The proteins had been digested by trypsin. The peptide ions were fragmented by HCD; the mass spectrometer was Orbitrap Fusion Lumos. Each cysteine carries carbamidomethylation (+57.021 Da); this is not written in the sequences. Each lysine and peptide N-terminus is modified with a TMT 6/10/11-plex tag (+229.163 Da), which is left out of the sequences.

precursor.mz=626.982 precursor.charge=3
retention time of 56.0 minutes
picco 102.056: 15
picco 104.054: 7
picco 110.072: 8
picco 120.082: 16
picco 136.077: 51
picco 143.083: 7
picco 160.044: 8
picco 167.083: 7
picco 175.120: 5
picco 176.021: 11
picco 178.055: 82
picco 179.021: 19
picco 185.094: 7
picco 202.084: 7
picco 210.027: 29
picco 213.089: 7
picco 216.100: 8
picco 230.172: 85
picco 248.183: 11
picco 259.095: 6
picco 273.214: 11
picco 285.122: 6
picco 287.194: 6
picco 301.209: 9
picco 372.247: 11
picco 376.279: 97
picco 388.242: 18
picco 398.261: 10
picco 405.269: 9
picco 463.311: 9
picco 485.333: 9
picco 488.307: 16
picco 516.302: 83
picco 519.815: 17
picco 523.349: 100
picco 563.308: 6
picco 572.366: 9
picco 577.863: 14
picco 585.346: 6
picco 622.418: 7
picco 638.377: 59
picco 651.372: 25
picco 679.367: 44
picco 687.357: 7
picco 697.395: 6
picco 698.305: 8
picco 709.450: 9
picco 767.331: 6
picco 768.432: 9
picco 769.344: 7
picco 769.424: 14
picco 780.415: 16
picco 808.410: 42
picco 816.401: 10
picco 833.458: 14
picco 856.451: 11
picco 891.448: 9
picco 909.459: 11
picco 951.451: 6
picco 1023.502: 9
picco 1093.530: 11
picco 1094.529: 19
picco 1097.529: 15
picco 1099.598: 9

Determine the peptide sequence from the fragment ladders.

Charge 3+ and m/z 626.982 put the neutral mass of the precursor at 1877.924 Da.

y series read C-terminus first; origin at water plus a proton (19.018):
y1 376.279: +357.261 = K(+229.16)
y2 523.349: +147.070 = F
y3 638.377: +115.028 = D
y4 769.424: +131.047 = M
y5 856.451: +87.027 = S
Last y ion to whole peptide (MH+): 1022.48 = a stretch of undetermined residues

Take a proton (1.007) as the start and read the b series from the N-terminus:
b1 287.194: +286.187 = G with the terminal +229.16
b2 388.242: +101.048 = T
b3 516.302: +128.060 = Q
b4 679.367: +163.065 = Y
b5 808.410: +129.043 = E
b6 909.459: +101.049 = T
b7 1023.502: +114.043 = N

The match is GTQYETNSMDFK (calculated mass 1877.924 Da).

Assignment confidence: very strong
What each peak is: 376.279: y1 | 523.349: y2 | 638.377: y3 | 769.424: y4 | 856.451: y5 | 287.194: b1 | 388.242: b2 | 516.302: b3 | 679.367: b4 | 808.410: b5 | 909.459: b6 | 1023.502: b7 | 891.448: b6-H2O | 488.307: a3 | 651.372: a4 | 780.415: a5 | 202.084: int NS | 216.100: int TN | 102.056: imm E | 104.054: imm M | 120.082: imm F | 136.077: imm Y | 230.172: tag ion